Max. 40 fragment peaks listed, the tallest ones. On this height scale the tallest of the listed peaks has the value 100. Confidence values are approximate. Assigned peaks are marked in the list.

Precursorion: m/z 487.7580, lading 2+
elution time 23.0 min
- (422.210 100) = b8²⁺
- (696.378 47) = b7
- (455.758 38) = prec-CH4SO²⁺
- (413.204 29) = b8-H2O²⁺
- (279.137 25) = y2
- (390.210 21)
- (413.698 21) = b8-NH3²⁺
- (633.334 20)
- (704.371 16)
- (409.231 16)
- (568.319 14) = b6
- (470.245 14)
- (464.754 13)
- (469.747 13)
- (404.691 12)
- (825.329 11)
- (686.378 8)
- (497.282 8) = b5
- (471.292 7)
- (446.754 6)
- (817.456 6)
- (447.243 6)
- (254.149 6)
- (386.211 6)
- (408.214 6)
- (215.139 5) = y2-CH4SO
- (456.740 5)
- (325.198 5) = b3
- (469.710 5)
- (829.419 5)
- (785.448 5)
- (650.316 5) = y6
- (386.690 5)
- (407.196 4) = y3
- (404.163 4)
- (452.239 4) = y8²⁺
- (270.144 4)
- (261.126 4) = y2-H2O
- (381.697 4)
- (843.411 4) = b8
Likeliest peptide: APRATAQM[Oxidation]L 0.99
Modifications: oxidation on M8
Formula: C40H71N13O13S
Calculated mass: 973.5015 Da
Precursor mass error: -0.1 ppm
Explained intensity: 58%
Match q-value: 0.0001
Source protein: Lipopolysaccharide-binding protein (LBP, P18428)
Measured neutral mass: 973.501 Da
Residues whose order the peaks leave open: P2-R3, A4-T5
Looks chimeric with: GTLASVYHK (2+), giving y5 633.334, y6 704.371, y7 817.456, b8 829.419

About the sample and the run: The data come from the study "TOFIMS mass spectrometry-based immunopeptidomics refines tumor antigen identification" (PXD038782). The sample was taken from Homo sapiens. Sample conditions: extract: HLA ligand immunoaffinity purification; method: Orbitrap Fusion Lumos DDA. The experiment did not involve protease digestion of the sample. Fragmentation used: CID.